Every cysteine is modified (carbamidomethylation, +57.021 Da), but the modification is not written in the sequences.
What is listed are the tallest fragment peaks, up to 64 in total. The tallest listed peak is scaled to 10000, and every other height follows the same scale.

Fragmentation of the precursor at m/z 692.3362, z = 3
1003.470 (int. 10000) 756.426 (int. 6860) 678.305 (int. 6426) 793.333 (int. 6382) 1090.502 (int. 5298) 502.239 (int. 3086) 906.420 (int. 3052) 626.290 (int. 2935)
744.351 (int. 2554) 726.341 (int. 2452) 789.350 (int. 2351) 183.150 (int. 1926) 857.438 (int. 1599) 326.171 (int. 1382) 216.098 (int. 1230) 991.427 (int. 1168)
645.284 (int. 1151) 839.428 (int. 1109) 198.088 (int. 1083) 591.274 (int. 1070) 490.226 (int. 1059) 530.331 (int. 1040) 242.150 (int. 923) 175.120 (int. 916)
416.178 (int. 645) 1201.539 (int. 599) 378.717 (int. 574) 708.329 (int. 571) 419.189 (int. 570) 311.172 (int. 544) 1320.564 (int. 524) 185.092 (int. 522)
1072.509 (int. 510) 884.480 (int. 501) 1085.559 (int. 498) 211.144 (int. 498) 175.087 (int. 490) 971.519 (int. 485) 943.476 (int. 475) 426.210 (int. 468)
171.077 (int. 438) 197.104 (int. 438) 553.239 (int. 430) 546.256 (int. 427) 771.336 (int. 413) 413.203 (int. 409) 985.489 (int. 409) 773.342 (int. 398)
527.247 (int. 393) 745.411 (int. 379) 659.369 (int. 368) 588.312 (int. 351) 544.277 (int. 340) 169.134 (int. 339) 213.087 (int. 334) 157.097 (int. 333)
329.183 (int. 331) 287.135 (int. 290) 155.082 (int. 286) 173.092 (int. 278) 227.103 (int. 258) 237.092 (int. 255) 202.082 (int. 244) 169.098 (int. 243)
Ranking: {"EAKNSDVLQSPLDSTARDE": "almost certain, 99%"}
Modified residues: none
Monoisotopic mass: 2073.9815 Da
Protein: Procollagen galactosyltransferase 1 (Colgalt1, Q8K297)
Precursor neutral mass: 2073.987 Da
Labelled peaks: 157.10 [int SP-CO], 173.09 [a2+], 183.15 [int PL-CO], 185.09 [int SP], 198.09 [int QS-H2O], 202.08 [int NS], 211.14 [int PL], 216.10 [int QS], 242.15 [int LQ], 287.14 [y5-H2O++], 311.17 [b3-H2O+], 326.17 [int PLD], 329.18 [b3+], 413.20 [int SPLD], 416.18 [int NSDV], 419.19 [y3+], 490.23 [y4+], 502.24 [y9++], 591.27 [y5+], 645.28 [b6+], 678.31 [y6+], 726.34 [b7-H2O+], 744.35 [b7+], 793.33 [y7+], 839.43 [b8-H2O+], 857.44 [b8+], 906.42 [y8+], 985.49 [b9+], 1003.47 [y9+], 1090.50 [y10+], 1201.54 [y11-NH3+]

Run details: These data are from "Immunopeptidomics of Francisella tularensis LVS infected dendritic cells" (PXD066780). Note that the peptides were measured with no protease digestion. The data come from Q Exactive.